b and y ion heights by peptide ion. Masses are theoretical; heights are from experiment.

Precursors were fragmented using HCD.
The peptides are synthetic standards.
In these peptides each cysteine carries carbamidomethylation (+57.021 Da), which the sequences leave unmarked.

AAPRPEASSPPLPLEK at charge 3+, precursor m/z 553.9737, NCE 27
```text
143.081/1500 (b(2))
147.113/200 (y(1))
276.155/300 (y(2))
347.188/100 (b(7)++)
348.718/400 (y(6)++)
390.704/200 (b(8)++)
396.235/100 (b(4))
397.245/10000 (y(7)++)
434.220/200 (b(9)++)
440.761/400 (y(8)++)
482.746/100 (b(10)++)
486.292/1300 (y(4))
599.376/200 (y(5))
622.331/300 (b(6))
693.368/700 (b(7))
696.429/3999 (y(6))
759.420/6001 (y(14)++)
780.400/900 (b(8))
793.482/3401 (y(7))
794.938/100 (y(15)++)
867.432/3201 (b(9))
880.514/400 (y(8))
```

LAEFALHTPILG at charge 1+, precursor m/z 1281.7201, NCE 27
```text
399.260/500 (y(4))
500.308/300 (y(5))
532.277/700 (b(5))
637.367/1300 (y(6))
645.361/300 (b(6))
782.420/2800 (b(7))
821.488/200 (y(8))
883.467/10000 (b(8))
1093.604/800 (b(10))
1206.688/1600 (b(11))
```

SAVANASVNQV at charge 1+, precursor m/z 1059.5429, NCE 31
```text
258.145/6602 (b(3))
329.182/3701 (b(4))
360.188/2800 (y(3))
443.225/3999 (b(5))
514.262/10000 (b(6))
601.294/3201 (b(7))
```

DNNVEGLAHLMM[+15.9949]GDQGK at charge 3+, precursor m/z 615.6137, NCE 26
```text
147.113/200 (y(1))
204.134/200 (y(2))
230.077/3201 (b(2))
332.193/700 (y(3))
344.120/2200 (b(3))
443.188/1200 (b(4))
504.241/400 (y(5))
516.734/700 (y(9)++)
552.252/1200 (y(10)++)
608.794/600 (y(11)++)
637.305/5601 (y(12)++)
651.277/300 (y(6))
701.826/10000 (y(13)++)
751.361/3601 (y(14)++)
782.317/600 (y(7))
808.382/3401 (y(15)++)
895.401/600 (y(8))
1032.460/500 (y(9))
1103.497/200 (y(10))
```

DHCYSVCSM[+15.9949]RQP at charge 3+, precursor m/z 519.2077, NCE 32
```text
116.071/8203 (y(1))
244.129/225 (y(2))
253.093/7642 (b(2))
317.652/225 (y(5)++)
332.113/3147 (b(5)++)
381.647/225 (b(6)++)
397.668/1798 (y(6)++)
400.230/2023 (y(3))
413.124/6294 (b(3))
547.266/2472 (y(4))
576.187/5396 (b(4))
634.298/10000 (y(5))
656.747/1011 (b(10)++)
663.219/9102 (b(5))
720.776/787 (b(11)++)
762.288/2023 (b(6))
794.328/6855 (y(6))
893.397/450 (y(7))
922.318/450 (b(7))
```